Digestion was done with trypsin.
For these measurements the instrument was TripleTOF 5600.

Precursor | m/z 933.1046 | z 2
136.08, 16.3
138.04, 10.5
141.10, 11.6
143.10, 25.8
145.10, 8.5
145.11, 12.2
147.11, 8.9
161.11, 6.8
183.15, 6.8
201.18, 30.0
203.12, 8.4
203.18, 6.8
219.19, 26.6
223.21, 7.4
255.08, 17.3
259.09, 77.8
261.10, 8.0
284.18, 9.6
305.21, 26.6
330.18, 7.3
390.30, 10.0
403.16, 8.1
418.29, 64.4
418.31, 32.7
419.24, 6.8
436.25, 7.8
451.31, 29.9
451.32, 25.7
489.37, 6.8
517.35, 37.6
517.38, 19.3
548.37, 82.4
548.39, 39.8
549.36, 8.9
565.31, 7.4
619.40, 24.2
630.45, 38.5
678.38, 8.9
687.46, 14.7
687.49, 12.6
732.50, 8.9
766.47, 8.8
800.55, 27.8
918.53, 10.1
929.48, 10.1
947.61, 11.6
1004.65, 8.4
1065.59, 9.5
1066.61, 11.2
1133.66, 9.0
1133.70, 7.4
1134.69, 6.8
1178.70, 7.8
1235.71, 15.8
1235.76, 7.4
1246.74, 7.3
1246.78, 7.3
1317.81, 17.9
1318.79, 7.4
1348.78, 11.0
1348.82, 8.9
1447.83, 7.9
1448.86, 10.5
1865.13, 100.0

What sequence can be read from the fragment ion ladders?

Precursor (2+) at m/z 933.1046: neutral mass 1864.195 Da.

The y-ion series, read from the C-terminus, with a start of 19.018 (water plus a proton):
y1 451.32: +432.30 = K(+304.21)
y2 548.37: +97.05 = P
y3 619.40: +71.03 = A
y4 732.50: +113.10 = L/I
y(n) 1178.70: +446.20 = an unassigned stretch
y(n) 1235.71: +57.01 = G
Intact peptide (MH+) less the final y ion: 629.49 = an unassigned stretch

b ladder, starting at 1.007 for a proton, read from the N-terminus:
b1 418.29: +417.28 = L/I with the terminal +304.21
b3 630.45: +212.16 = a gap that fits L/I + V (order open)
b4 687.46: +57.01 = G
b5 800.55: +113.09 = L/I
b6 947.61: +147.06 = F
b7 1004.65: +57.04 = G
b8 1133.70: +129.05 = E
b9 1246.78: +113.08 = L/I
b10 1317.81: +71.03 = A
Gap between the last b ion and the whole peptide (MH+, less water): 529.38 = an unassigned stretch

Result: [iTRAQ8plex]-L(212.16 Da)GLFGELAPK[iTRAQ8plex], incomplete where a mass is shown. Read L as L or I.

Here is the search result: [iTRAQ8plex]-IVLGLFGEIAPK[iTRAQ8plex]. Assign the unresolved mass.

212.16 Da is VL, whose residues add up to 212.152.
The peptide's calculated mass is 1864.165 Da.

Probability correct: 99%
Annotation: {"a(1)": 390.30, "b(1)": 418.29, "y(1)": 451.32, "a(2)": 489.37, "y(2)": 548.37, "y(3)": 619.40, "b(3)": 630.45, "b(4)": 687.46, "y(4)": 732.50, "b(5)": 800.55, "b(6)": 947.61, "b(7)": 1004.65, "b(8)": 1133.70, "y(8)": 1178.70, "y(9)": 1235.71, "b(9)": 1246.78, "b(10)": 1317.81, "y(10)": 1348.82}